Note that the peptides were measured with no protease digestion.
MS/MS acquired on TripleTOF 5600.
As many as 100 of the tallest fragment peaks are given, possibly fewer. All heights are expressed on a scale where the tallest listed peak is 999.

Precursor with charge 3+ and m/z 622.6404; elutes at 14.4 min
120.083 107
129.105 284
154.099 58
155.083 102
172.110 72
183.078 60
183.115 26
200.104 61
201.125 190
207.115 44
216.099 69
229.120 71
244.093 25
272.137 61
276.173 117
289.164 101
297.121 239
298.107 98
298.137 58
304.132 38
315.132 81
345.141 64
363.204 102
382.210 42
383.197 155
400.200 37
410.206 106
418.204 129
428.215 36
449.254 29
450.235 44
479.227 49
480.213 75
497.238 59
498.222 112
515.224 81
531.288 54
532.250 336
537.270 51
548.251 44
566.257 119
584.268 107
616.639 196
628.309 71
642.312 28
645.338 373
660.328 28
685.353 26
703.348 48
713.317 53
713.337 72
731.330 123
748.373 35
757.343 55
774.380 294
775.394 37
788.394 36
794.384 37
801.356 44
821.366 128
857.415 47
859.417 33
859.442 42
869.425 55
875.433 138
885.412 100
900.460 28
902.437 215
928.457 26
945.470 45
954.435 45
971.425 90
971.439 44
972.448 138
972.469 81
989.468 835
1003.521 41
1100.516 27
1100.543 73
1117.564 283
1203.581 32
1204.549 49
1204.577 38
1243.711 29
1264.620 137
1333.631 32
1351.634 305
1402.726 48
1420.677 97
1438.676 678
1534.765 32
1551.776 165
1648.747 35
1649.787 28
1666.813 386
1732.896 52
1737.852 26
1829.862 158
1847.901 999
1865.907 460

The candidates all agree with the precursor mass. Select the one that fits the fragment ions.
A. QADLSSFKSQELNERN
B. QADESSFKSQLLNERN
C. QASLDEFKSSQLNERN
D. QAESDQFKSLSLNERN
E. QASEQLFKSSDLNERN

A, which is QADLSSFKSQELNERN.

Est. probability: 0.99
Assignments:
289.164 y2
418.204 y3
532.250 y4
645.338 y5
774.380 y6
902.437 y7
989.468 y8
1117.564 y9
1264.620 y10
1438.676 y12
1551.776 y13
1666.813 y14
1737.852 y15
869.425 y15(2+)
200.104 b2
315.132 b3
428.215 b4
272.137 y2-NH3
400.200 y3-H2O
515.224 y4-NH3
628.309 y5-NH3
757.343 y6-NH3
885.412 y7-NH3
972.448 y8-NH3
1100.543 y9-NH3
1420.677 y12-H2O
1534.765 y13-NH3
1649.787 y14-NH3
183.078 b2-NH3
297.121 b3-H2O
298.107 b3-NH3
410.206 b4-H2O
497.238 b5-H2O
498.222 b5-NH3
584.268 b6-H2O
731.330 b7-H2O
859.442 b8-H2O
1203.581 b11-H2O
1204.549 b11-NH3
172.110 a2
616.639 precursor-H2O(3+)
1865.907 precursor
183.115 int(LS-H2O)
201.125 int(LS)
216.099 int(SQ)
229.120 int(DL)
244.093 int(NE)
276.173 int(FK)
345.141 int(SQE)
363.204 int(SFK)
450.235 int(SSFK)
120.083 imm F
1204.577 b11-H2O isotope